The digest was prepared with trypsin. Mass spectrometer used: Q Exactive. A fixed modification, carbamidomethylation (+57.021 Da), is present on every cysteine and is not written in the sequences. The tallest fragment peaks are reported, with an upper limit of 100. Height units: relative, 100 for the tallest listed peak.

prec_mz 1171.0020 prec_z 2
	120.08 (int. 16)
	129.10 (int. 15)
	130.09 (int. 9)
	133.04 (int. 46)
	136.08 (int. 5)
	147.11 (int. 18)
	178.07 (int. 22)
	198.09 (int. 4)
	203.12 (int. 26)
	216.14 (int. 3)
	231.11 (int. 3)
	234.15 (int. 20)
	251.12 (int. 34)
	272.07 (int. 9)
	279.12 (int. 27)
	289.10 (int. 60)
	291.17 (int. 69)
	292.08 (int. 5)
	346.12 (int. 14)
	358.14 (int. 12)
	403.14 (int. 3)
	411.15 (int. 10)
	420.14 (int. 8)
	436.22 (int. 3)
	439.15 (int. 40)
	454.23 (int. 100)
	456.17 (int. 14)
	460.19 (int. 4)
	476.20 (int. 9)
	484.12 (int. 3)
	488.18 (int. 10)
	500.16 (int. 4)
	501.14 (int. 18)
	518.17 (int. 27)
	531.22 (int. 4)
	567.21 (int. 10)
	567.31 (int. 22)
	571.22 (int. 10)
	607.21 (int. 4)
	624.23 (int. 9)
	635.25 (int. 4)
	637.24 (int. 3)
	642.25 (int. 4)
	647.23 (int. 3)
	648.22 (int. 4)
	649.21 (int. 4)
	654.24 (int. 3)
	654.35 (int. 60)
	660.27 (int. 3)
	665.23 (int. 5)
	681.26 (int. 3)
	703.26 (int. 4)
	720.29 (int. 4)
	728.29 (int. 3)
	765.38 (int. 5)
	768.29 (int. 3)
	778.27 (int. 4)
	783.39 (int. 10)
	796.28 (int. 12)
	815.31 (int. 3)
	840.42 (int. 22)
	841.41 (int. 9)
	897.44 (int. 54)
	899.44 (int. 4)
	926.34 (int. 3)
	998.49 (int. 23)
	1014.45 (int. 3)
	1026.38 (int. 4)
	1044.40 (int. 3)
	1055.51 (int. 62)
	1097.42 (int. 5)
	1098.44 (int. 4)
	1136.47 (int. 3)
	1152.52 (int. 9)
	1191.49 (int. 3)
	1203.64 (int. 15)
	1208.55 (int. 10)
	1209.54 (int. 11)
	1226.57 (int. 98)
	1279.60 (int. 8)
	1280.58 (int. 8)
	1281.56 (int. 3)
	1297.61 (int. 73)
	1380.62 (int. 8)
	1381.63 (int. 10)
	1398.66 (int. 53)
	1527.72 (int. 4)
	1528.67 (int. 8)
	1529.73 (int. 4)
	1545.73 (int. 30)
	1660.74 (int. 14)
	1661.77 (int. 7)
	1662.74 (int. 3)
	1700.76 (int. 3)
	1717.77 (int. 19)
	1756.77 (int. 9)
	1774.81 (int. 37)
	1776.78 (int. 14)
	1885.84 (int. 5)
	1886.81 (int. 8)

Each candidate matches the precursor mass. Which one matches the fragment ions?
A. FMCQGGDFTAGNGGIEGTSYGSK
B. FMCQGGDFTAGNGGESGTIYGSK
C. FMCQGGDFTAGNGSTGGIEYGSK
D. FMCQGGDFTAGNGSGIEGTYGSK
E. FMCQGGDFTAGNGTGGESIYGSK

E - FMCQGGDFTAGNGTGGESIYGSK.

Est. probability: 99%
Ions assigned: [(147.11, "y1"), (234.15, "y2"), (291.17, "y3"), (454.23, "y4"), (567.31, "y5"), (654.35, "y6"), (783.39, "y7"), (840.42, "y8"), (897.44, "y9"), (998.49, "y10"), (1055.51, "y11"), (1226.57, "y13"), (1297.61, "y14"), (1398.66, "y15"), (1545.73, "y16"), (1660.74, "y17"), (1717.77, "y18"), (1774.81, "y19"), (279.12, "b2"), (439.15, "b3"), (567.21, "b4"), (624.23, "b5"), (681.26, "b6"), (796.28, "b7"), (1044.40, "b9"), (129.10, "y1-H2O"), (130.09, "y1-NH3"), (216.14, "y2-H2O"), (436.22, "y4-H2O"), (765.38, "y7-H2O"), (1152.52, "y12-NH3"), (1208.55, "y13-H2O"), (1209.54, "y13-NH3"), (1279.60, "y14-H2O"), (1280.58, "y14-NH3"), (1381.63, "y15-NH3"), (1527.72, "y16-H2O"), (1700.76, "y18-NH3"), (1756.77, "y19-H2O"), (1885.84, "y20-NH3"), (607.21, "b5-NH3"), (778.27, "b7-H2O"), (1026.38, "b9-H2O"), (1097.42, "b10-H2O"), (251.12, "a2"), (411.15, "a3"), (289.10, "internal CQ"), (292.08, "internal MC"), (346.12, "internal CQG"), (358.14, "internal QGGD"), (403.14, "internal CQGG"), (420.14, "internal MCQ"), (120.08, "Imm-F"), (133.04, "Imm-C(cam)"), (136.08, "Imm-Y")]